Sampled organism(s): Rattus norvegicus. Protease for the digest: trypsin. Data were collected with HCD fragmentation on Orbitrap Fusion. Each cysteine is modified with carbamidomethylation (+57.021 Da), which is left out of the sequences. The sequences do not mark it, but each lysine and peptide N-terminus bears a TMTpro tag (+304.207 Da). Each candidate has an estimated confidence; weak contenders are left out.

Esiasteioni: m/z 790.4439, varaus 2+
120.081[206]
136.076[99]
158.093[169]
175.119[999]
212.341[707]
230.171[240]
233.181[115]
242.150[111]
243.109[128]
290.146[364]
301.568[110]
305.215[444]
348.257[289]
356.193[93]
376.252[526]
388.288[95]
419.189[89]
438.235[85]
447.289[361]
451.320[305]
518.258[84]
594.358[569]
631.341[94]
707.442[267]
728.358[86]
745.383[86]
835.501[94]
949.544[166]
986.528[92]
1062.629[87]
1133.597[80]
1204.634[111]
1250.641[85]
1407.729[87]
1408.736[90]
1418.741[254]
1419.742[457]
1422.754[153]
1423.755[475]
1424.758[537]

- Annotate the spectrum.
  y1 +R (175.119), y2 +D (290.146), y3 +E (419.189), y4 +V (518.258), y5 +L (631.341), y6 +N (745.383), y8 +LQ (986.528), y9 +F (1133.597), y10 +A (1204.634), b1 +A (376.252), b2 +A (447.289), b3 +F (594.358), b4 +L (707.442), b5 +Q (835.501), b6 +N (949.544), b7 +L (1062.629), y1-NH3 (158.093), y6-NH3 (728.358), a1 (348.257), int. LQ (242.150), int. QN (243.109), int. LQN (356.193), imm F (120.081), tag ion (305.215)

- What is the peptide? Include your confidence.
  AAFLQNLVEDR
Posterior probability: 0.99

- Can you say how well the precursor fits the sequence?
  The calculated m/z comes out at 790.4418, for an error of +2.7 ppm.

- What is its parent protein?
  SEC24 homolog A, COPII coat complex component (Sec24a, D3ZZA8), residues 1059 to 1069.

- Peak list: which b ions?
  b1, b2, b3, b4, b5, b6 and b7.